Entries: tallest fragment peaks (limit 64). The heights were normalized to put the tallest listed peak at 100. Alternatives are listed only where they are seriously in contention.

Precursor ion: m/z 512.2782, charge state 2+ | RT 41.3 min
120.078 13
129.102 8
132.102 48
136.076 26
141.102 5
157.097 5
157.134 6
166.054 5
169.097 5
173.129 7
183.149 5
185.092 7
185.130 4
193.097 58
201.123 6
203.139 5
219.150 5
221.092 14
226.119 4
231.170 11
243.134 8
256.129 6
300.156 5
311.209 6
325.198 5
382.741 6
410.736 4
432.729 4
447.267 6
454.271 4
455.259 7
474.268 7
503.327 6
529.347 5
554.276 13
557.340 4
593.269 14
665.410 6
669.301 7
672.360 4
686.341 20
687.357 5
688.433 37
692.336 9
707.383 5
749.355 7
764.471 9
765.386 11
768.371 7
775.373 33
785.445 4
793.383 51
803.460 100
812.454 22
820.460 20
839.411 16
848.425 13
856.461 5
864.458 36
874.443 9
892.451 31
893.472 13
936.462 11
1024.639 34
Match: GYDTRVTVL
Probability correct: 99%
Formula: C45H74N12O15
Calculated monoisotopic mass: 1022.5397 Da
Error: +2.1 ppm
Share of listed intensity explained: 57%
Protein: ATP-dependent 6-phosphofructokinase, muscle type (PFKM, P08237)
Location: 288-296
Protein's organism: Homo sapiens
Order taken from the database: G1-Y2, T4-R5
Annotated peaks: y1 132.10, immonium Y 136.08, VT-CO internal 173.13, a2 193.10, VT internal 201.12, b2 221.09, y2 231.17, b5 593.27, y6 688.43, b6 692.34, a7 765.39, b7-H2O 775.37, y7-H2O 785.45, b7 793.38, y7 803.46, a8 864.46, b8-H2O 874.44, b8 892.45

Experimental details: Species of origin: Homo sapiens. Peptides analyzed as is, no protease digest. The measurements were made on Q Exactive.